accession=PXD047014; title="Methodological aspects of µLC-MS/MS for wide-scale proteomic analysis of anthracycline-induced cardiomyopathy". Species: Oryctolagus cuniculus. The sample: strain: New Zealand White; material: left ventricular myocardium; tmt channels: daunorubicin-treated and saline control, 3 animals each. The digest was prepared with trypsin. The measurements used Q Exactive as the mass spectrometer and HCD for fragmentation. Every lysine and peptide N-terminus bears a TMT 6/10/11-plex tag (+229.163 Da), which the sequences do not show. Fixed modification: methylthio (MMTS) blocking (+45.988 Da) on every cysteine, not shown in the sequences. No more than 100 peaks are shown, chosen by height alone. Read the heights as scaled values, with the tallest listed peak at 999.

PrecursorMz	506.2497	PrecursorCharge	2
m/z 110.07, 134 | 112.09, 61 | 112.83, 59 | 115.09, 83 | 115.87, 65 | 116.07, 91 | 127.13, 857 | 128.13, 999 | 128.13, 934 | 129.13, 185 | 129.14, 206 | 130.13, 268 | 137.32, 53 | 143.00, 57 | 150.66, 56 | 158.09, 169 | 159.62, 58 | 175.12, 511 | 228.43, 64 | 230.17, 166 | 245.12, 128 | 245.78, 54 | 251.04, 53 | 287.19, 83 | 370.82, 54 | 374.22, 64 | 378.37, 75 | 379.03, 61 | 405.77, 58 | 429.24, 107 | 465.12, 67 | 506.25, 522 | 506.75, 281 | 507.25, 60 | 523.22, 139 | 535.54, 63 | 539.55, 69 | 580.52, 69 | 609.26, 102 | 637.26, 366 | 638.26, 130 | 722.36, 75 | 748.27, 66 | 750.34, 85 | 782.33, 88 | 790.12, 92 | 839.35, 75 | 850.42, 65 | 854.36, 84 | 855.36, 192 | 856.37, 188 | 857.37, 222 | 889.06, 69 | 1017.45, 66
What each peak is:
112.09	imm R-NH3
127.13	tag reporter
128.13	tag reporter
128.13	tag reporter
129.13	tag reporter
129.14	tag reporter
130.13	tag reporter
158.09	y(1)-NH3
175.12	y(1)
230.17	intact tag
245.12	y(2)-NH3
287.19	b(1)
374.22	b(2)
506.25	parent^2
506.75	parent^2+i
507.25	parent^2+2i
523.22	b(3)
609.26	a(4)
637.26	b(4)
638.26	b(4)+i
722.36	a(5)
750.34	b(5)
Peptide matches:
1. GSCNLSR: good
Modifications: only the fixed ones
Theoretical neutral mass: 1010.4840 Da
Bond coverage: 6 of 6
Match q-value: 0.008
Source protein: glutamine--fructose-6-phosphate transaminase (isomerizing) (GFPT1, A0A5F9DRV0)
Order not shown by the fragments: none